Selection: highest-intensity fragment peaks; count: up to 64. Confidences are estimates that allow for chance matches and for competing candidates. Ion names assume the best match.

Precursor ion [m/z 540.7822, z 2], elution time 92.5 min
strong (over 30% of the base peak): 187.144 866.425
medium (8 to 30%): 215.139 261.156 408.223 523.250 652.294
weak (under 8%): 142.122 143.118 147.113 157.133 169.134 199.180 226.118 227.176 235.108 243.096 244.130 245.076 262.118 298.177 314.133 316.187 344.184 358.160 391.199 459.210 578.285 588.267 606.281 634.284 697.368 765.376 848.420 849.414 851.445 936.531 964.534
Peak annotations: 187.144 -> a2; 866.425 -> y7; 215.139 -> b2; 652.294 -> y5; 408.223 -> y3; 261.156 -> y2; 523.250 -> y4; 765.376 -> y6; 459.210 -> int. TLED; 634.284 -> y5-H2O; 358.160 -> int. LED; 298.177 -> b3-H2O; 147.113 -> y1; 244.130 -> y2-NH3; 848.420 -> y7-H2O; 316.187 -> b3; 344.184 -> int. TLE; 245.076 -> int. ED; 262.118 -> int. FN; 391.199 -> y3-NH3
Peptide call: TITLEDFNK [0.99]
Mods: none
Molecular formula: C48H77N11O17
Theoretical neutral mass: 1079.5499 Da
Precursor error: -0.0 ppm
Matched intensity: 85%
Protein: peptidylprolyl isomerase (B9G79_00065, A0A1Z3N3N2)
Organism: Bdellovibrio bacteriovorus
Neutral mass: 1079.550 Da
Residues whose order the peaks leave open: T1-I2

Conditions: The digest was prepared with trypsin. Fragmentation type: HCD.